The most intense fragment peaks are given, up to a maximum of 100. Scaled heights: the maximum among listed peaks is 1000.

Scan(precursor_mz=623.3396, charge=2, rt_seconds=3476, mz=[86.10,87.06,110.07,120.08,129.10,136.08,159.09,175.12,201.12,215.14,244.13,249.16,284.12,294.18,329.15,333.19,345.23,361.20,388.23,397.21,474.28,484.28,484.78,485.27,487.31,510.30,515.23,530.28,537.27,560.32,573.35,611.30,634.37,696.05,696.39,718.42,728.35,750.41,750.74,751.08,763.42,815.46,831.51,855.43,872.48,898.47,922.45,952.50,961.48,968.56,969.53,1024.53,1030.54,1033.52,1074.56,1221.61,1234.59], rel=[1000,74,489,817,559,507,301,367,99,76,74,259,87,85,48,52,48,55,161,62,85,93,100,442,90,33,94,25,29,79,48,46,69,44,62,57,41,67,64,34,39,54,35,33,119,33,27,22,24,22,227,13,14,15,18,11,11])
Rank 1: LYPGNQVLWR
ID confidence: very strong, 99%
Modifications: none
Error: -1.6 ppm
Bonds covered: 7 of 9
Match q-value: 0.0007
Source protein: Nuclear exosome regulator NRDE2 (Nrde2, Q80XC6)
Position in protein: 1001-1010
Taxon: Mus musculus
Measured neutral mass: 1244.665 Da
Assignments:
* 175.12 = y1
* 361.20 = y2
* 474.28 = y3
* 573.35 = y4
* 815.46 = y6
* 872.48 = y7
* 969.53 = y8
* 485.27 = y8(2+)
* 952.50 = y8-NH3
* 249.16 = a2
* 86.10 = imm(L/I)
* 87.06 = imm(N)
* 136.08 = imm(Y)
* 159.09 = imm(W)

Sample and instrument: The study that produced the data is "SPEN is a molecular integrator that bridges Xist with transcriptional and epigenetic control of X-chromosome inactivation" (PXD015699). Sample: Mus musculus. Conditions of this sample: material: nuclear extract; extract: GFP-trap immunoprecipitate. The proteins were cleaved with trypsin. Spectra were acquired by HCD fragmentation; the instrument was Q Exactive HF-X.